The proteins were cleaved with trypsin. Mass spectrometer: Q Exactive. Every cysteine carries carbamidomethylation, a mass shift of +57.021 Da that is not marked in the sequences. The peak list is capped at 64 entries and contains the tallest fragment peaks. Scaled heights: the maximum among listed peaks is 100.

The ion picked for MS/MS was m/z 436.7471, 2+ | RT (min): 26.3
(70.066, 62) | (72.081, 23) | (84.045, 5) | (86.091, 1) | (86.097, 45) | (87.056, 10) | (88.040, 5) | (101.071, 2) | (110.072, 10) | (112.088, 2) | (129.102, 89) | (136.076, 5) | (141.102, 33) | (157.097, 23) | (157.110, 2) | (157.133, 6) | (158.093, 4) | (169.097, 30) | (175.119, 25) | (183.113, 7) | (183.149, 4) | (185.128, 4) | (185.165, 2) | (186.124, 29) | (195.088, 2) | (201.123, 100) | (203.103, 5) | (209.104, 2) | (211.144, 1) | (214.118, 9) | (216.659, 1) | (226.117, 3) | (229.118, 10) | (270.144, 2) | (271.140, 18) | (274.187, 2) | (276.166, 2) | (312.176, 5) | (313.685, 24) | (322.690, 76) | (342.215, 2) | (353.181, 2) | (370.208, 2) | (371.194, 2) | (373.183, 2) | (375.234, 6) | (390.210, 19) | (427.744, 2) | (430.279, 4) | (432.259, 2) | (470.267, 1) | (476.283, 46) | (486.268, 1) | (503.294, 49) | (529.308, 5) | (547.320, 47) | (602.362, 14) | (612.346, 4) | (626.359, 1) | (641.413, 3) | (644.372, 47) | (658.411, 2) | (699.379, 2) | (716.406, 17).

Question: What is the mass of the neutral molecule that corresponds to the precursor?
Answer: Subtract 1.00728 from the m/z and multiply the result by 2: 871.480 Da.

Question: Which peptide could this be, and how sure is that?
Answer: DLPATTVR (confidence 0.95)

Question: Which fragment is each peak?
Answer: 70.066 [immonium P]; 72.081 [immonium V]; 86.097 [immonium L/I]; 88.040 [a1+]; 112.088 [immonium R-NH3]; 141.102 [int PA-CO]; 157.110 [y1-H2O+]; 158.093 [y1-NH3+]; 169.097 [int PA]; 175.119 [y1+]; 183.149 [int LP-CO]; 201.123 [a2+]; 203.103 [int TT]; 211.144 [int LP]; 229.118 [b2+]; 270.144 [int PAT]; 274.187 [y2+]; 313.685 [y6-H2O++]; 322.690 [y6++]; 371.194 [int PATT]; 375.234 [y3+]; 427.744 [prec-H2O++]; 476.283 [y4+]; 529.308 [y5-H2O+]; 547.320 [y5+]; 626.359 [y6-H2O+]; 644.372 [y6+]

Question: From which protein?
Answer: Mycothiol-dependent maleylpyruvate isomerase metal-binding domain-containing protein (FRAAL6831, Q0RAT6), residues 117 to 124.

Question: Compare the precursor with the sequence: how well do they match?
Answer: Referenced to the computed m/z of 436.7454, the error is +3.8 ppm.

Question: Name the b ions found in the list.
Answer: b2.

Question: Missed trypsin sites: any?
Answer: None present.